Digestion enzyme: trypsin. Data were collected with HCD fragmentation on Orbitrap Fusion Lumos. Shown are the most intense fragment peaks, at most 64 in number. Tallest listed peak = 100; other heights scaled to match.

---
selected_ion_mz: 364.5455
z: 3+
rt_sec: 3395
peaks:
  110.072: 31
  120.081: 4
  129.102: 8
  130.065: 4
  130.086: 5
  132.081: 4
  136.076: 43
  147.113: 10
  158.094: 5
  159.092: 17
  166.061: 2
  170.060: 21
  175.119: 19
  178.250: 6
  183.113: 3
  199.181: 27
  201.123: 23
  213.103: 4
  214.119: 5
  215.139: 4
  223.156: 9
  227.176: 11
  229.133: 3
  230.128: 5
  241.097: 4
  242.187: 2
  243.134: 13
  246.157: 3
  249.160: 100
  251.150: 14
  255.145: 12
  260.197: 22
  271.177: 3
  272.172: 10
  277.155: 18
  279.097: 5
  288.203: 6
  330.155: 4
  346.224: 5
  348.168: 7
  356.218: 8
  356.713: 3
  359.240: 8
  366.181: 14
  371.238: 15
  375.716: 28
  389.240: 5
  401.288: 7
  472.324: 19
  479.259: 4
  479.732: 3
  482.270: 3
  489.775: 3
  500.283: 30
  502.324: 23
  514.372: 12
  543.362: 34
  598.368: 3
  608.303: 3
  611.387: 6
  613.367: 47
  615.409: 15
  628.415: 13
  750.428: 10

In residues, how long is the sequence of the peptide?
Its length is 9 residues.

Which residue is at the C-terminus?
Arginine [R].

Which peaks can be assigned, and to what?
  613.367 y5
  110.072 H immonium
  500.283 y4
  375.716 y6++
  201.123 a2
  175.119 y1
  371.238 y3
  366.181 internal DLH
  255.145 y2-NH3
  750.428 y6
  272.172 y2
  158.094 y1-NH3
  479.259 b4
  489.775 y8++
  482.270 y4-H2O

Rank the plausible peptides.
IDLHLEVPR
Estimated probability: 0.99
Lower-ranked matches: -

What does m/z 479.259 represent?
The peak at m/z 479.259 is b4: the first 4 residues (IDLH), charge 1+.

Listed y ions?
y1, y2, y3, y4, y5, y6 and y8.